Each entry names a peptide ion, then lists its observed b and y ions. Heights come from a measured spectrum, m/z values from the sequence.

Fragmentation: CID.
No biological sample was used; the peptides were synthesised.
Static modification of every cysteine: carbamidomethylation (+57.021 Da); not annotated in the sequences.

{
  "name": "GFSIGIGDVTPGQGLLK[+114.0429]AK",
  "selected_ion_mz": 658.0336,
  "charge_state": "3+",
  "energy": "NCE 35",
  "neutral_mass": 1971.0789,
  "peakList": {"205.097": [3.0, "b2"],"292.129": [6.0, "b3"],"343.732": [2.0, "y5++"],"372.242": [2.0, "y6++"],"405.213": [4.0, "b4"],"460.288": [5.0, "y3"],"462.235": [4.0, "b5"],"464.782": [2.0, "y8++"],"513.309": [28.0, "y9++"],"563.833": [18.0, "y10++"],"573.372": [15.0, "y4"],"575.319": [17.0, "b6"],"613.367": [13.0, "y11++"],"632.340": [12.0, "b7"],"670.880": [13.0, "y12++"],"686.456": [3.0, "y5"],"699.391": [80.0, "y13++"],"743.477": [8.0, "y6"],"747.367": [4.0, "b8"],"755.933": [37.0, "y14++"],"784.444": [100.0, "y15++"],"840.986": [28.0, "y16++"],"846.436": [6.0, "b9"],"871.536": [4.0, "y7"],"877.975": [8.0, "b17++"],"884.502": [64.0, "y17++"],"913.494": [3.0, "b18++"],"928.557": [2.0, "y8"],"947.483": [4.0, "b10"],"958.036": [2.0, "y18++"],"1025.610": [4.0, "y9"]}
}

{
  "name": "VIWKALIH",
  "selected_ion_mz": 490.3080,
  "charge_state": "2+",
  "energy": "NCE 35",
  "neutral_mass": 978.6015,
  "peakList": {"156.077": [23.0, "y1"],"213.160": [16.0, "b2"],"227.145": [1.0, "y4++"],"269.161": [8.0, "y2"],"299.689": [1.0, "b5++"],"382.245": [4.0, "y3"],"384.232": [100.0, "y6++"],"399.239": [5.0, "b3"],"440.774": [31.0, "y7++"],"453.282": [32.0, "y4"],"527.334": [2.0, "b4"],"581.377": [26.0, "y5"],"598.371": [3.0, "b5"],"711.455": [11.0, "b6"],"767.456": [93.0, "y6"],"824.539": [36.0, "b7"],"880.540": [2.0, "y7"]}
}

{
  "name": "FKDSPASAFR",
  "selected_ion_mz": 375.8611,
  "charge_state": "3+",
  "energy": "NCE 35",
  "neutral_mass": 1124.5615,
  "peakList": {"175.119": [7.0, "y1"],"197.116": [3.0, "y3++"],"239.618": [1.0, "b4++"],"240.632": [40.0, "y4++"],"276.171": [10.0, "b2"],"288.145": [26.0, "b5++"],"322.187": [47.0, "y2"],"323.663": [96.0, "b6++"],"324.677": [41.0, "y6++"],"367.179": [28.0, "b7++"],"368.193": [9.0, "y7++"],"391.198": [3.0, "b3"],"393.224": [44.0, "y3"],"402.698": [17.0, "b8++"],"425.706": [2.0, "y8++"],"476.232": [2.0, "b9++"],"478.230": [15.0, "b4"],"480.257": [100.0, "y4"],"489.754": [2.0, "y9++"],"551.294": [7.0, "y5"],"575.282": [1.0, "b5"],"646.320": [19.0, "b6"],"648.346": [1.0, "y6"],"733.352": [1.0, "b7"]}
}

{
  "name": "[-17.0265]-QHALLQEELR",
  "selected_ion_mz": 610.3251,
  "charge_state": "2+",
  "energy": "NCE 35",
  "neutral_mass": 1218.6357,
  "peakList": {"249.098": [35.0, "b2"],"288.203": [15.0, "y2"],"320.135": [64.0, "b3"],"417.246": [12.0, "y3"],"433.219": [73.0, "b4"],"546.288": [77.0, "y4"],"674.347": [100.0, "y5"],"787.431": [87.0, "y6"],"803.405": [9.0, "b7"],"900.515": [33.0, "y7"],"932.447": [12.0, "b8"],"971.552": [31.0, "y8"],"1045.531": [7.0, "b9"]}
}

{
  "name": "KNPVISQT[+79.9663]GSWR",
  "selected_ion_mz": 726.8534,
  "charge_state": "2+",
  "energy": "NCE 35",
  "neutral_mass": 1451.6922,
  "peakList": {"243.145": [17.0, "b2"],"320.195": [2.0, "b6++"],"340.198": [8.0, "b3"],"361.198": [12.0, "y2"],"384.224": [4.0, "b7++"],"407.666": [9.0, "y6++"],"439.266": [9.0, "b4"],"448.230": [9.0, "y3"],"451.182": [3.0, "y7++"],"474.731": [8.0, "b8++"],"503.242": [5.0, "b9++"],"505.252": [96.0, "y4"],"507.724": [14.0, "y8++"],"546.758": [10.0, "b10++"],"552.350": [43.0, "b5"],"557.258": [14.0, "y9++"],"605.784": [54.0, "y10++"],"639.382": [15.0, "b6"],"639.798": [8.0, "b11++"],"662.806": [96.0, "y11++"],"686.266": [17.0, "y5"],"767.441": [7.0, "b7"],"814.324": [3.0, "y6"],"901.356": [100.0, "y7"],"948.455": [17.0, "b8"],"1005.477": [3.0, "b9"],"1014.440": [43.0, "y8"],"1092.509": [6.0, "b10"],"1113.509": [21.0, "y9"],"1210.562": [99.0, "y10"],"1278.588": [7.0, "b11"],"1324.604": [11.0, "y11"]}
}

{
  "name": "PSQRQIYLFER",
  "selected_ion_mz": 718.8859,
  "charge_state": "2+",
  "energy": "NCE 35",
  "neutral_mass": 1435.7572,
  "peakList": {"304.162": [3.0, "y2"],"355.701": [2.0, "b6++"],"437.233": [3.0, "b7++"],"451.230": [7.0, "y3"],"469.252": [7.0, "b4"],"493.775": [2.0, "b8++"],"562.814": [4.0, "y8++"],"564.314": [8.0, "y4"],"567.309": [2.0, "b9++"],"597.310": [5.0, "b5"],"626.844": [8.0, "y9++"],"631.830": [2.0, "b10++"],"670.359": [4.0, "y10++"],"710.394": [100.0, "b6"],"727.377": [16.0, "y5"],"840.461": [12.0, "y6"],"873.458": [13.0, "b7"],"968.520": [23.0, "y7"],"986.542": [17.0, "b8"],"1133.610": [9.0, "b9"],"1262.653": [31.0, "b10"]}
}

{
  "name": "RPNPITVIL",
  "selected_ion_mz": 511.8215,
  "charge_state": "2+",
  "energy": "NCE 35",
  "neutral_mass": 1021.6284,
  "peakList": {"245.186": [13.0, "y2"],"389.732": [27.0, "b7++"],"445.302": [3.0, "y4"],"446.274": [100.0, "b8++"],"578.341": [2.0, "b5"],"679.389": [3.0, "b6"],"778.457": [44.0, "b7"],"891.541": [12.0, "b8"]}
}

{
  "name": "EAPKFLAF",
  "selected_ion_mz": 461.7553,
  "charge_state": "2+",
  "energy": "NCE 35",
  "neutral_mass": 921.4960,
  "peakList": {"166.086": [100.0, "y1"],"201.087": [7.3, "b2"],"237.123": [42.7, "y2"],"287.155": [1.2, "b5++"],"298.140": [2.4, "b3"],"313.189": [3.7, "y5++"],"343.697": [2.4, "b6++"],"350.207": [3.7, "y3"],"361.715": [82.9, "y6++"],"379.216": [8.5, "b7++"],"397.234": [1.2, "y7++"],"426.235": [3.7, "b4"],"497.276": [17.1, "y4"],"625.371": [7.3, "y5"],"686.387": [2.4, "b6"],"722.424": [30.5, "y6"],"757.424": [26.8, "b7"]}
}

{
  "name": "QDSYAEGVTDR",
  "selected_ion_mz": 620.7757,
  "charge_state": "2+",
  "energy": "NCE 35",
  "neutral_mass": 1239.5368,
  "peakList": {"175.119": [1.0, "y1"],"244.093": [10.0, "b2"],"290.146": [7.0, "y2"],"331.125": [4.0, "b3"],"391.194": [77.0, "y3"],"455.717": [4.0, "y8++"],"490.262": [11.0, "y4"],"494.188": [6.0, "b4"],"499.233": [4.0, "y9++"],"547.283": [100.0, "y5"],"556.746": [1.0, "y10++"],"565.225": [6.0, "b5"],"676.326": [66.0, "y6"],"694.268": [10.0, "b6"],"747.363": [59.0, "y7"],"751.289": [2.0, "b7"],"850.358": [10.0, "b8"],"910.427": [18.0, "y8"],"951.405": [2.0, "b9"],"997.458": [29.0, "y9"],"1066.432": [4.0, "b10"],"1112.485": [2.0, "y10"]}
}

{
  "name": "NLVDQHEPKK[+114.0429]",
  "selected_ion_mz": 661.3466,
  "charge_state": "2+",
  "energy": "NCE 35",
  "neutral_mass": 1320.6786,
  "peakList": {"228.134": [9.0, "b2"],"261.156": [28.0, "y1"],"327.203": [20.0, "b3"],"376.706": [5.0, "y5++"],"389.251": [9.0, "y2"],"440.735": [4.0, "y6++"],"442.230": [9.0, "b4"],"486.303": [100.0, "y3"],"498.249": [11.0, "y7++"],"531.272": [2.0, "b9++"],"547.783": [57.0, "y8++"],"570.288": [4.0, "b5"],"604.325": [36.0, "y9++"],"615.346": [23.0, "y4"],"707.347": [20.0, "b6"],"752.405": [25.0, "y5"],"836.390": [80.0, "b7"],"880.464": [17.0, "y6"],"933.442": [4.0, "b8"],"995.490": [44.0, "y7"],"1061.537": [20.0, "b9"],"1094.559": [19.0, "y8"]}
}

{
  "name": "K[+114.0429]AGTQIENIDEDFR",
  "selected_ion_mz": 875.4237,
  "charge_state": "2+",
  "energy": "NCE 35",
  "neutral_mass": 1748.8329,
  "peakList": {"314.182": [19.0, "b2"],"322.187": [92.0, "y2"],"371.204": [8.0, "b3"],"421.722": [1.0, "b7++"],"437.214": [17.0, "y3"],"454.709": [8.0, "y7++"],"472.251": [14.0, "b4"],"519.230": [7.0, "y8++"],"566.257": [37.0, "y4"],"592.799": [1.0, "b10++"],"600.310": [34.0, "b5"],"639.802": [2.0, "y10++"],"657.320": [3.0, "b11++"],"681.284": [86.0, "y5"],"713.394": [53.0, "b6"],"714.834": [14.0, "b12++"],"718.836": [19.0, "y12++"],"754.355": [4.0, "y13++"],"794.368": [25.0, "y6"],"842.437": [47.0, "b7"],"908.411": [65.0, "y7"],"956.480": [15.0, "b8"],"1037.453": [100.0, "y8"],"1069.564": [45.0, "b9"],"1150.537": [63.0, "y9"],"1184.591": [38.0, "b10"],"1278.596": [30.0, "y10"],"1313.633": [9.0, "b11"],"1379.644": [20.0, "y11"],"1428.660": [59.0, "b12"],"1436.665": [78.0, "y12"],"1507.702": [11.0, "y13"],"1575.729": [7.0, "b13"]}
}